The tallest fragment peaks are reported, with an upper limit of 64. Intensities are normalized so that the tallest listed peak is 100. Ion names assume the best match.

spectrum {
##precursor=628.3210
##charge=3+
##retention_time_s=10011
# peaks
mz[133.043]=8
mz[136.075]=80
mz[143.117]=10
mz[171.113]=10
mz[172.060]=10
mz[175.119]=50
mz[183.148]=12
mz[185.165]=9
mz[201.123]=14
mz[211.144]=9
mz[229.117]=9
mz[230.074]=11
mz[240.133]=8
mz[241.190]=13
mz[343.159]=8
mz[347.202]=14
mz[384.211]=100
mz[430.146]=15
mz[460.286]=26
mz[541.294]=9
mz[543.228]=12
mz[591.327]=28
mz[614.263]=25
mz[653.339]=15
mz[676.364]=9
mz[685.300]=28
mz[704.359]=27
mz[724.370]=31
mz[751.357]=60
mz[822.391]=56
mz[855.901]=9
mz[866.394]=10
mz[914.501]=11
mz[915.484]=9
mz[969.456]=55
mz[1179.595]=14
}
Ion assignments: 175.119 is y1 | 347.202 is y3 | 460.286 is y4 | 591.327 is y5 | 751.357 is y6 | 822.391 is y7 | 969.456 is y8 | 1179.595 is y10 | 171.113 is b2 | 541.294 is b6 | 704.359 is b7 | 914.501 is b9 | 143.117 is a2 | 676.364 is a7 | 183.148 is internal PL-CO | 201.123 is internal DL-CO | 211.144 is internal PL | 229.117 is internal DL | 133.043 is imm. C(cam) | 136.075 is imm. Y
Assignment: LGAADLYPLFAC(+57.02)MLTAR
Probability correct: 0.99
Formula: C85H135N21O23S2
Matched intensity: 62%
Cleavages seen: 10 of 16
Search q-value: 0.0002
Species: Mus musculus
Stretches of unproven order: L1-G2, A3-L6, P8-L9, T15-A16

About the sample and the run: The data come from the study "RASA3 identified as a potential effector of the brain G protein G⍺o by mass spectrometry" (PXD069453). The sample under study is from Mus musculus. Conditions of this sample: material: whole brain lysate immunoprecipitate; treatment: anti-Gαo IP, GDP; dose: 100 µM nucleotide; extract: gel plug in-gel tryptic digest. Digestion enzyme: trypsin. Mass spectrometer: Q Exactive Plus.